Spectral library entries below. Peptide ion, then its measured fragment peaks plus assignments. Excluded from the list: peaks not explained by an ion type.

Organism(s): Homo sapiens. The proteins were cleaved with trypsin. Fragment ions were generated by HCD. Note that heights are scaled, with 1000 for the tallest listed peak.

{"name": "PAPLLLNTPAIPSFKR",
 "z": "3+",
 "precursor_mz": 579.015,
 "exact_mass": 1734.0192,
 "mz_array": [120.081,141.102,169.097,175.119,282.181,317.686,324.227,379.237,437.308,458.273,492.317,537.313,605.401,634.366,747.456,818.488,820.497,915.541,1016.580],
 "intensity_array": [354,362,449,238,79,382,211,93,61,125,178,88,119,1000,73,74,122,437,60],
 "assignment": ["immonium F","a2","b2","y1","int. APL","y5²⁺","int. PLL","b4","int. PLLL","y8²⁺","b5","y4","b6","y5","y6","y7","b8","y8","y9"]}
ID confidence: 99%

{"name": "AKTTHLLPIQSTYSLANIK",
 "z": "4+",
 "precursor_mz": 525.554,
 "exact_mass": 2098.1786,
 "mz_array": [147.113,183.113,339.203,374.243,383.236,431.762,445.278,488.305,539.295,552.333,558.364,586.842,628.359,637.861,645.393,652.377,765.463,790.456,808.456,975.596,996.541],
 "intensity_array": [119,69,166,199,161,595,408,342,128,254,263,67,140,71,1000,118,541,71,586,183,213],
 "assignment": ["y1","b2-NH3","int. PIQ","y3","b7²⁺","b8²⁺","y4","b9²⁺","b5","b10²⁺","y5","b11-H2O²⁺","y6-NH3","b12-NH3²⁺","y6","b6","b7","y7-H2O","y7","b9","y9"]}
ID confidence: 99%

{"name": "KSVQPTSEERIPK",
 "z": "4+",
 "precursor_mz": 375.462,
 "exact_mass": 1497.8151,
 "mz_array": [129.102,130.087,147.113,198.124,199.108,226.155,244.166,297.191,298.175,315.202,321.701,352.861,426.235,429.739,443.262,471.258,480.262,502.226,513.354,519.784,528.788,583.813,642.394,771.438,858.468,959.515],
 "intensity_array": [1000,142,281,138,272,189,666,169,157,575,133,200,239,640,133,169,431,157,140,136,753,131,324,239,625,422],
 "assignment": ["y1-H2O","y1-NH3","y1","b2-H2O","b2-NH3","y2-H2O","y2","b3-H2O","b3-NH3","b3","y5²⁺","y9³⁺","b4-NH3","y7²⁺","b4","y8-H2O²⁺","y8²⁺","int. SEER","y4","y9-H2O²⁺","y9²⁺","y10-H2O²⁺","y5","y6","y7","y8"]}
ID confidence: 99%

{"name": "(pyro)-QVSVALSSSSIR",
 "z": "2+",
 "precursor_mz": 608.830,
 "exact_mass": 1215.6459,
 "mz_array": [101.071,143.118,157.134,158.092,159.113,171.113,173.129,175.119,183.113,185.129,187.108,193.098,201.123,211.108,240.135,258.146,280.129,298.139,369.214,379.197,397.208,462.268,468.246,531.287,549.300,618.321,636.330,731.403,749.414,820.452],
 "intensity_array": [83,129,180,121,228,73,114,653,181,92,102,91,1000,102,62,71,65,139,230,311,428,74,155,179,211,530,754,188,520,649],
 "assignment": ["immonium Q","int. VA-CO","int. AL-CO","y1-NH3","int. VS-CO","int. VA","int. LS-CO","y1","a2","int. AL","int. VS","b2-H2O","int. LS","b2","int. SVA-H2O","int. SVA","b3-H2O","b3","a4","b4-H2O","b4","y4","b5","y5-H2O","y5","y6-H2O","y6","y7-H2O","y7","y8"]}
ID confidence: 99%